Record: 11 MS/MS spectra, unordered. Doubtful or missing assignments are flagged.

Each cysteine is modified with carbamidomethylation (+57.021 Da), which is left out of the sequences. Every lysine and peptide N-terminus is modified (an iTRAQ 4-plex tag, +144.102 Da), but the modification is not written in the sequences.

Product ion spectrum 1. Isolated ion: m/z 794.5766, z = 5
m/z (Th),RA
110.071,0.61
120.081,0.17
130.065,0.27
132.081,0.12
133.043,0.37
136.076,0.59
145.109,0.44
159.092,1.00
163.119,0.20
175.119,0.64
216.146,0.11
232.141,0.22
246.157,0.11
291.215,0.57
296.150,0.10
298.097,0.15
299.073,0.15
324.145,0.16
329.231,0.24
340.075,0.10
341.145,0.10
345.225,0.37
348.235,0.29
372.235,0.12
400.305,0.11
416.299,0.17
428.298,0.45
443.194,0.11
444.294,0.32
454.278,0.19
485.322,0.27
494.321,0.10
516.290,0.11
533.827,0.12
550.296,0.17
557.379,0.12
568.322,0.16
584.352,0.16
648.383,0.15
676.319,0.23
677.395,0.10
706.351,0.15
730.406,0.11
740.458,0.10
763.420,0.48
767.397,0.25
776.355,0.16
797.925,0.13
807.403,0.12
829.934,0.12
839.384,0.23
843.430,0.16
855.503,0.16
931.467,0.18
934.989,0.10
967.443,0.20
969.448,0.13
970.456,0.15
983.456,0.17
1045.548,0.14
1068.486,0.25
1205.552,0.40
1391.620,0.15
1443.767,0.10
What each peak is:
ion	m/z
H immonium	110.07
C(cam) immonium	133.04
Y immonium	136.08
whole tag	145.11
W immonium	159.09
y1	175.12
b1	232.14
internal HW-CO	296.15
internal CH	298.10
internal HW	324.15
b2	345.23
a3	416.30
b3	444.29
y4	516.29
b8++	533.83
b4	557.38
b9++	584.35
y5	676.32
b10++	677.40
b12++	763.42
y6	839.38
b13++	843.43
y7	967.44
y8	1068.49
y9	1205.55
y10	1391.62
Possible peptides:
1. SLVLQRPQTWGDCVTWACHHWHTQYCNNIR via the M+1 peak: confident, 99%

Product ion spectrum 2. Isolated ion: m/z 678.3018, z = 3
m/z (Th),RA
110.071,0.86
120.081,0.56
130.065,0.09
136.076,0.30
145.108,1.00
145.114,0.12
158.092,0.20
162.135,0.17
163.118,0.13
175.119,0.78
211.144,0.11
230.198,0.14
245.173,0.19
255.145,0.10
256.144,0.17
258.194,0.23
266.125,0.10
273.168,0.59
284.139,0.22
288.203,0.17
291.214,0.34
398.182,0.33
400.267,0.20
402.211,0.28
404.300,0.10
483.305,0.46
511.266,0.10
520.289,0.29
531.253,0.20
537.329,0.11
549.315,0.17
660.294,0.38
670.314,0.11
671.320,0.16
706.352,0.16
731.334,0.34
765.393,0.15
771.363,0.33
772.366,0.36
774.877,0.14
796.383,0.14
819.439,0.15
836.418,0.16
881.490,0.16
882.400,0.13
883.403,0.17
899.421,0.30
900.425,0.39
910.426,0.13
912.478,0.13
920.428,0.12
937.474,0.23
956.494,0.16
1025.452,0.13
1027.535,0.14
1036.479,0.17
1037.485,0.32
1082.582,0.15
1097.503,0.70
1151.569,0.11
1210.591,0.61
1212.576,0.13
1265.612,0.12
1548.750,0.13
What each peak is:
ion	m/z
F immonium	120.08
Y immonium	136.08
whole tag	145.11
y1-NH3	158.09
y1	175.12
y2	288.20
b3	402.21
b4	531.25
b5	660.29
b6	731.33
y6	796.38
y7	910.43
y8	1025.45
Possible peptides:
1. AADEEAFEDNSEEYIR via the M+1 peak: confident, 99%

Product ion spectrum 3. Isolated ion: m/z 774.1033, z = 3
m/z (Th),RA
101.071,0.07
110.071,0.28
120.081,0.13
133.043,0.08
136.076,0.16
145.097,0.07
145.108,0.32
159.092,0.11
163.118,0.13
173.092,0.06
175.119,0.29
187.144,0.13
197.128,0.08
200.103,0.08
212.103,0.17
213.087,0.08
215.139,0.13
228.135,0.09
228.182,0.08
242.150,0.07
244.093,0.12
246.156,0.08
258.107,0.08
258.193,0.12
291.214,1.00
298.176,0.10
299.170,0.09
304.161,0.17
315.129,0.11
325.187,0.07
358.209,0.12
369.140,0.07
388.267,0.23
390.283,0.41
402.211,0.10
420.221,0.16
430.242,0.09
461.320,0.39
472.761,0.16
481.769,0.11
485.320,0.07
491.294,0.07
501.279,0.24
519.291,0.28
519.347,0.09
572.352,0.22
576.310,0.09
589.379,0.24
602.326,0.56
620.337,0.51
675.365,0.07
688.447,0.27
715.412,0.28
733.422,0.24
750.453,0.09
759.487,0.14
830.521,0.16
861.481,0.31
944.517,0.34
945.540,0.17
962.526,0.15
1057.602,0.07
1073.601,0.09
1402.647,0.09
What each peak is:
ion	m/z
Q immonium	101.07
internal TA-CO	145.10
whole tag	145.11
internal TA	173.09
internal TL-CO	187.14
internal TL-H2O	197.13
internal AQ	200.10
internal TL	215.14
internal VQ	228.14
internal LQ	242.15
internal QN(+0.98)	244.09
b1	246.16
internal N(+0.98)AA	258.11
y1	291.21
internal AVQ	299.17
internal AQN(+0.98)	315.13
y2	390.28
b3-H2O	402.21
b3	420.22
y3	461.32
a4	491.29
b4-H2O	501.28
b4	519.29
y4-NH3	572.35
y4	589.38
b5-H2O	602.33
b5	620.34
y5	688.45
b6-H2O	715.41
b6	733.42
y6	759.49
y7	830.52
b7	861.48
b8-H2O	944.52
y8	945.54
b8	962.53
b9-H2O	1057.60
y9	1073.60
Possible peptides:
1. TSSVTLQTITAQN(+0.98)AAVQAVK: confident, 98%

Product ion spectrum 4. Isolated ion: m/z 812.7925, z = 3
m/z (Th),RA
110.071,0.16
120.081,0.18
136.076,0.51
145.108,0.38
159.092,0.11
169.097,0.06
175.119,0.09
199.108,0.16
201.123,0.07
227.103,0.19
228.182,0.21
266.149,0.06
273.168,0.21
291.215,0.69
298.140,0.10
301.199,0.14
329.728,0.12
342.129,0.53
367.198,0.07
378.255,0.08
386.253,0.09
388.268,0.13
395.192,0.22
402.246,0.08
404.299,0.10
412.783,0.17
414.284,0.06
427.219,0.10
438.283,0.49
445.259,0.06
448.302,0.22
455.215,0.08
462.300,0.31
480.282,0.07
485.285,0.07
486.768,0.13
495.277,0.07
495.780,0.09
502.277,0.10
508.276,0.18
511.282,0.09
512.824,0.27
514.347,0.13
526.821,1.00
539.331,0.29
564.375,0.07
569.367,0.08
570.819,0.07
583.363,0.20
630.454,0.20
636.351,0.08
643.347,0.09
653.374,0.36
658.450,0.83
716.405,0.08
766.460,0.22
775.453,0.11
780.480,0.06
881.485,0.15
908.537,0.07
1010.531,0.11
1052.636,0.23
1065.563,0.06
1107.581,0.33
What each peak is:
ion	m/z
F immonium	120.08
Y immonium	136.08
whole tag	145.11
internal PA	169.10
internal PE-CO	199.11
internal PE	227.10
internal PPA	266.15
b1	273.17
y1	291.22
internal PAE	298.14
b3++	329.73
internal PED	342.13
b4++	378.26
b2	386.25
internal PPAE	395.19
y2	438.28
internal PEDI	455.22
b6++	462.30
internal PPAEL	508.28
b7++	526.82
y3	539.33
b8++	583.36
a3	630.45
y4-NH3	636.35
y4	653.37
b3	658.45
y5	766.46
y6	881.49
y7	1010.53
b7	1052.64
y8	1107.58
Possible peptides:
1. QLKPPAELYPEDINTFK via the M+1 peak: confident, 99%

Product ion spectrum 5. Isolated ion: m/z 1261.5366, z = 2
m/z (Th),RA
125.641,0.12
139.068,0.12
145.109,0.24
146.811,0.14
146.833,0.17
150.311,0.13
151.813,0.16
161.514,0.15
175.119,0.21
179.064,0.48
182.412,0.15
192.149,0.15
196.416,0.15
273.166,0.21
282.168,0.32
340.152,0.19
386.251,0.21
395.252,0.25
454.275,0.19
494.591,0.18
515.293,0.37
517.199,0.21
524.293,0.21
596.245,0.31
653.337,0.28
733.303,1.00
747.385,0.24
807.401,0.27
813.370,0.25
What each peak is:
ion	m/z
whole tag	145.11
y1	175.12
b1	282.17
b2	395.25
b3	524.29
y5	596.25
b4	653.34
y6	733.30
b5	813.37
Possible peptides:
1. HLEECPLDSSLCSDHSCSSR via the M+2 peak: fairly confident, 90%

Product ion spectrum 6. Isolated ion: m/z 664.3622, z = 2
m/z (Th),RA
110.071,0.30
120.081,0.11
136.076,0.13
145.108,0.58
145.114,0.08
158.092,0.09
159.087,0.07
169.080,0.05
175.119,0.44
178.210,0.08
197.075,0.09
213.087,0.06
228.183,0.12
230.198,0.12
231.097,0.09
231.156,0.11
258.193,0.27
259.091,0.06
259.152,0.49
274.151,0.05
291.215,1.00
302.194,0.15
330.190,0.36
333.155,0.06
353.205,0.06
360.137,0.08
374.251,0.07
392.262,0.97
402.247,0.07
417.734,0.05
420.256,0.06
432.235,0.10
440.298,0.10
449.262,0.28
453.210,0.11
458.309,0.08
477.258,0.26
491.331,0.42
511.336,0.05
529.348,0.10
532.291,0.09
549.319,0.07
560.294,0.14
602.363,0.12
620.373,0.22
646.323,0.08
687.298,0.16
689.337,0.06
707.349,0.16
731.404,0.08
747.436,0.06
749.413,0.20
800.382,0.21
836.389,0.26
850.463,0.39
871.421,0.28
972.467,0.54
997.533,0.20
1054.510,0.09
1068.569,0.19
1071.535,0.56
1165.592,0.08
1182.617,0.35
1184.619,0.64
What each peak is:
ion	m/z
F immonium	120.08
whole tag	145.11
internal TE-H2O	213.09
internal TE	231.10
a1	231.16
internal EE	259.09
b1	259.15
y1	291.22
a2	302.19
b2	330.19
internal TEE	360.14
y2-H2O	374.25
y2	392.26
a3	449.26
b3	477.26
y3	491.33
b4-H2O	560.29
y4-H2O	602.36
y4	620.37
b5-H2O	689.34
b5	707.35
y5-H2O	731.40
y5	749.41
b6	836.39
y6	850.46
y7	997.53
y8	1068.57
Possible peptides:
1. NAFTEEVTK via the M+1 peak: confident, 99%

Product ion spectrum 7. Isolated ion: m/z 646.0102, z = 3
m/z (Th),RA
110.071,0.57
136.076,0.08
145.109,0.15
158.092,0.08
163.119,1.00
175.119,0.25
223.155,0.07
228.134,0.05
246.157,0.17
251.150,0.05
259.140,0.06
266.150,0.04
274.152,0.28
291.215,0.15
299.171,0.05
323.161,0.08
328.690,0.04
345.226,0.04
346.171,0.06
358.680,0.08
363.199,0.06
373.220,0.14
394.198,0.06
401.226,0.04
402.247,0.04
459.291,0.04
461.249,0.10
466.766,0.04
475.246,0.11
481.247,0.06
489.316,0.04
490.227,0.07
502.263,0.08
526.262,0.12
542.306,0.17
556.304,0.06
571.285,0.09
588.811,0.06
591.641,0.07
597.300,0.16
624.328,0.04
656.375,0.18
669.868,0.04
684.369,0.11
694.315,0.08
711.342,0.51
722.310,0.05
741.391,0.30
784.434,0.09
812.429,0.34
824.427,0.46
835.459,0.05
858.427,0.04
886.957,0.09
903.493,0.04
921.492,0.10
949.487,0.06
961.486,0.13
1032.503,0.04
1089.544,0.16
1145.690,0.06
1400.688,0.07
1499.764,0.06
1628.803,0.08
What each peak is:
ion	m/z
whole tag	145.11
y1	291.22
b4	401.23
y17++	824.43
y7	835.46
b9	858.43
Possible peptides:
1. AAGGPM(+15.99)AAAVAAPSAGMTK via the M+2 peak: tentative, 45%

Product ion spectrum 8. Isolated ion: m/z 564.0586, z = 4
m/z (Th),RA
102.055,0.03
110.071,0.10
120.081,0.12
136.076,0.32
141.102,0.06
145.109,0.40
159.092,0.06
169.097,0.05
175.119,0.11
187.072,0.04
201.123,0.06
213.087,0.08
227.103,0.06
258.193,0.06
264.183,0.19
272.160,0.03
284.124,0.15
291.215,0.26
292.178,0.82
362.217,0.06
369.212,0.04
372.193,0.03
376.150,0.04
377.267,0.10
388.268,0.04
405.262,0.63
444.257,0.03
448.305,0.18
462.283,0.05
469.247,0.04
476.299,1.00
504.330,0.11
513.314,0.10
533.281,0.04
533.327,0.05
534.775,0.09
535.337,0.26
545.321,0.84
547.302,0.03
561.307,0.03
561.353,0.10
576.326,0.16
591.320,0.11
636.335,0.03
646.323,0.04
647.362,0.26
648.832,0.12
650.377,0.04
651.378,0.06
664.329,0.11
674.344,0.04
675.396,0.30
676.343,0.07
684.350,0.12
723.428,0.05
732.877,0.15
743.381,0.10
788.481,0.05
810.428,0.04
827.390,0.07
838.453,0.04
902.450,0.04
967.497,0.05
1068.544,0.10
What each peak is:
ion	m/z
E immonium	102.06
F immonium	120.08
whole tag	145.11
y1	175.12
b1	258.19
internal PAD	284.12
y4++	362.22
a2	377.27
b2	405.26
b3	504.33
y7++	534.78
b4	561.35
y8++	591.32
y9++	648.83
b5	675.40
y10++	684.35
y4	723.43
y11++	732.88
b6	788.48
y5	838.45
y6	967.50
y7	1068.54
Possible peptides:
1. LFVGNLPADITEDEFKR via the M+1 peak: confident, 99%

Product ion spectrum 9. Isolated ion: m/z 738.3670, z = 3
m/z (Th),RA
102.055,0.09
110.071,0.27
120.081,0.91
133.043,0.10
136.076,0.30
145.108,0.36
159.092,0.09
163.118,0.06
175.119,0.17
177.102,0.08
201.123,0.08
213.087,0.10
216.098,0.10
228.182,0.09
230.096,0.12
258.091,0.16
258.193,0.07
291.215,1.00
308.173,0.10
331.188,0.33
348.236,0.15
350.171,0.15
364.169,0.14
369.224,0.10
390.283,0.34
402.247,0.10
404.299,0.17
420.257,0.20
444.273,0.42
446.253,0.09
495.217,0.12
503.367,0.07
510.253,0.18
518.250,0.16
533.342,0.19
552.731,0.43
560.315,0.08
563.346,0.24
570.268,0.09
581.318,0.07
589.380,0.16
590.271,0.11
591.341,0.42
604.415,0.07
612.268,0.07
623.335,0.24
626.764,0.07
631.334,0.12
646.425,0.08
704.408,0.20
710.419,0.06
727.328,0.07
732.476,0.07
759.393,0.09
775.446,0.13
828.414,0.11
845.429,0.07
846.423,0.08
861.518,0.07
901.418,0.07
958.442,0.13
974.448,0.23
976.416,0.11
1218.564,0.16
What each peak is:
ion	m/z
E immonium	102.06
H immonium	110.07
F immonium	120.08
C(cam) immonium	133.04
whole tag	145.11
y1	291.22
b5++	364.17
a3	402.25
y2	420.26
b7++	495.22
y3	533.34
b8++	552.73
b4	590.27
y4	646.43
b5	727.33
y6	861.52
Possible peptides:
1. EVGCHFDDFVTNLIEK via the M+2 peak: tentative, 50%
2. EVGCHFDDFVTN(+0.98)LIEK via the M+1 peak: tentative, 40%

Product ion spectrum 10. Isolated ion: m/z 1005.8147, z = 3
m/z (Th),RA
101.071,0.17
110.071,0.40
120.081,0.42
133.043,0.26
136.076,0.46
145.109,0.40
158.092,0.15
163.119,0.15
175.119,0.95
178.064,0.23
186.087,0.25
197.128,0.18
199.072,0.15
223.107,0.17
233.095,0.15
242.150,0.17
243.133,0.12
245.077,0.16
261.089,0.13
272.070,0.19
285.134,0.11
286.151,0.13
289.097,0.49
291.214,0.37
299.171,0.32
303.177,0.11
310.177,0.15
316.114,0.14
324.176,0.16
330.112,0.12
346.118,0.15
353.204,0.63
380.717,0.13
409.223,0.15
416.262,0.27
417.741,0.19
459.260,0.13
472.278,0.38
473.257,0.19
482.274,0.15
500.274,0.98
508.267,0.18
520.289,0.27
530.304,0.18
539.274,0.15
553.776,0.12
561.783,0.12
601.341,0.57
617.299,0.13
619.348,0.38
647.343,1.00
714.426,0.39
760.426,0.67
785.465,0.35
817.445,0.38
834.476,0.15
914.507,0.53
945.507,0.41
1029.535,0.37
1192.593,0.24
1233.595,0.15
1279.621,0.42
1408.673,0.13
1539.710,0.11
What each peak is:
ion	m/z
Q immonium	101.07
H immonium	110.07
F immonium	120.08
C(cam) immonium	133.04
Y immonium	136.08
whole tag	145.11
y1-NH3	158.09
y1	175.12
internal GQ	186.09
internal EM-CO	233.10
internal QL	242.15
internal LE	243.13
internal DE	245.08
internal EM	261.09
internal HF	285.13
y2-NH3	286.15
internal QC	289.10
internal LGQ	299.17
y2	303.18
internal DEA	316.11
b4++	324.18
internal GQC	346.12
b2	353.20
b5++	380.72
b6++	409.22
y3	416.26
a3	472.28
b7++	473.26
b3	500.27
y4	530.30
y5	601.34
b9++	617.30
a4	619.35
b4	647.34
y6	714.43
b5	760.43
y7	785.47
b6	817.45
y8	914.51
b7	945.51
y9	1029.54
y10	1192.59
b9	1233.60
y11	1279.62
y12	1408.67
y13	1539.71
Possible peptides:
1. AHFFLGQCQLEMESYDEAIANLQR via the M+1 peak: confident, 99%

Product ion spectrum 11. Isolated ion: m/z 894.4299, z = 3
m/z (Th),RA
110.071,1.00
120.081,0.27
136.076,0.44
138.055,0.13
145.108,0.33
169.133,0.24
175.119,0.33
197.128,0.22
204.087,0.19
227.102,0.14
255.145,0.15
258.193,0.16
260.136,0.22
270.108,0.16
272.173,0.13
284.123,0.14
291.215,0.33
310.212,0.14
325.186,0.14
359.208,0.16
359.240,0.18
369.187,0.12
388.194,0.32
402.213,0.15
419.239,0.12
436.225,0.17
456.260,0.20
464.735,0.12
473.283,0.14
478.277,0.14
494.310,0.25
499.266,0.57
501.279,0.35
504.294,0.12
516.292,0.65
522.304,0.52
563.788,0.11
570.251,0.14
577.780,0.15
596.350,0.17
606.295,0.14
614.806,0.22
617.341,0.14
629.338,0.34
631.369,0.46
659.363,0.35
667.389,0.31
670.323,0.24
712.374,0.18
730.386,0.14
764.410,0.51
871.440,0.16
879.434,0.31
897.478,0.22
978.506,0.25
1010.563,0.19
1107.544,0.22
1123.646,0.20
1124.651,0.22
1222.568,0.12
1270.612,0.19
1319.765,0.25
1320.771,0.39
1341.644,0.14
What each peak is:
ion	m/z
H immonium	110.07
F immonium	120.08
Y immonium	136.08
whole tag	145.11
y1	175.12
internal PE	227.10
b1	258.19
internal PDG	270.11
internal GPE	284.12
b2	359.24
y3-NH3	402.21
y3	419.24
b6++	436.23
b7++	464.74
a3	494.31
y4-NH3	499.27
b3-H2O	504.29
y4	516.29
b3	522.30
b9++	577.78
b10++	606.30
y5	617.34
a4	631.37
b4	659.36
b11++	670.32
y6	764.41
b6	871.44
y7	879.43
y8	978.51
y9	1107.54
y10	1270.61
y11	1341.64
Possible peptides:
1. ITYHPDGPEGQAYEVDFTPPFR via the M+1 peak: confident, 99%

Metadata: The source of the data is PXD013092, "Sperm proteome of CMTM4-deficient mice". Species of origin: Mus musculus. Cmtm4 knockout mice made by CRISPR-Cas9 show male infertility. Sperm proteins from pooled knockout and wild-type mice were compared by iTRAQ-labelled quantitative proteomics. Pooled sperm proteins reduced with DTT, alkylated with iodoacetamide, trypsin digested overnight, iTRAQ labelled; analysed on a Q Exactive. Protease used: trypsin. Instrument used: Q Exactive.